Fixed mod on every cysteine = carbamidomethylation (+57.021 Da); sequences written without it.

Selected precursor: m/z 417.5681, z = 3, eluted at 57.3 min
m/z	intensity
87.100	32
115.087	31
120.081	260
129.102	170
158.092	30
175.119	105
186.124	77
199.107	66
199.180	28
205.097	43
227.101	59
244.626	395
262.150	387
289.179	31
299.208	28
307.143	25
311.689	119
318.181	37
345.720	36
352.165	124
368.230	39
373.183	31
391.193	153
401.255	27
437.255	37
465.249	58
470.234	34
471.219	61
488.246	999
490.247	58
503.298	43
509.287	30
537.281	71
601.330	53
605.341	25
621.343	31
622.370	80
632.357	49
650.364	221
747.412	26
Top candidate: GKFGFLLPESR (confident, 99%)
Chemical formula: C59H91N15O15; Calculated mass: 1249.6819 Da; Precursor mass error: +0.4 ppm; Bond coverage: 7 of 10; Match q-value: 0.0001; Organism: Homo sapiens; Residues the ladder does not order: G1-K2, F3-F5
What each peak is: 120.08 (F immonium), 158.09 (y1-NH3), 175.12 (y1), 186.12 (b2), 199.11 (int PE-CO), 205.10 (int FG), 227.10 (int PE), 244.63 (y4++), 262.15 (y2), 318.18 (int GFL), 352.17 (int FGF), 373.18 (b4-NH3), 391.19 (y3), 465.25 (int FGFL), 470.23 (y4-H2O), 471.22 (y4-NH3), 488.25 (y4), 509.29 (a5), 537.28 (b5), 601.33 (y5), 622.37 (a6), 632.36 (b6-H2O), 650.36 (b6)

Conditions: Biological source: Homo sapiens. Sample details: material: healthy skin; clinical group: healthy volunteer. Proteins were digested with trypsin. Spectra were acquired by HCD fragmentation; the instrument was Q Exactive.